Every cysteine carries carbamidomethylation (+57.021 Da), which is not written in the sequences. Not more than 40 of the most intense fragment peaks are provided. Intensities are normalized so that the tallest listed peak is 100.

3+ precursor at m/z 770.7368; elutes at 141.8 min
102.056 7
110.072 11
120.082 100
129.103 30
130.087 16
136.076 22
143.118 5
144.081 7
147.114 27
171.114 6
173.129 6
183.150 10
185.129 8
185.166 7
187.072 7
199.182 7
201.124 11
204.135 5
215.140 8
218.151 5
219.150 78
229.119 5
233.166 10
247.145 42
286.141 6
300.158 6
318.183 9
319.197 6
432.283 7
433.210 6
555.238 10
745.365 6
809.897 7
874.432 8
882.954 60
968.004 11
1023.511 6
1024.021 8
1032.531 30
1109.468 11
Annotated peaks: 147.11 [y_1 +K], 218.15 [y_2 +A], 319.20 [y_3 +T], 432.28 [y_4 +L], 882.95 [y_15++], 968.00 [y_17++ +GL], 1032.53 [y_18++ +E], 247.15 [b_2 +FV], 433.21 [b_4 +EG], 129.10 [y_1-H2O], 130.09 [y_1-NH3], 201.12 [y_2-NH3], 1024.02 [y_18-NH3++], 219.15 [a_2], 143.12 [internal GL-CO], 171.11 [internal GL], 187.07 [internal EG], 215.14 [internal LT], 229.12 [internal VE], 286.14 [internal VEG], 300.16 [internal EGL], 102.06 [imm. E], 120.08 [imm. F]
Candidates, best first:
  FVEGLPINDFSREKMDLTAK, probability 90%
Elemental formula: C103H164N26O32S
Theoretical neutral mass: 2309.1726 Da
Error: +6.9 ppm
Intensity explained: 77%
Bond coverage: 8 of 19
From protein: Malate dehydrogenase, cytoplasmic (MDH1, P40925)
Protein positions: 299-318
Residues whose order the peaks leave open: F1-V2, P6-D16

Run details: The sample derives from Homo sapiens. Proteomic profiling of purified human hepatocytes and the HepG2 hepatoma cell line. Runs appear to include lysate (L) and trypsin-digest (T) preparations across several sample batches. Sample details: method: Q Exactive, LC-MS/MS. Enzyme: trypsin. Which fragmentation method? HCD.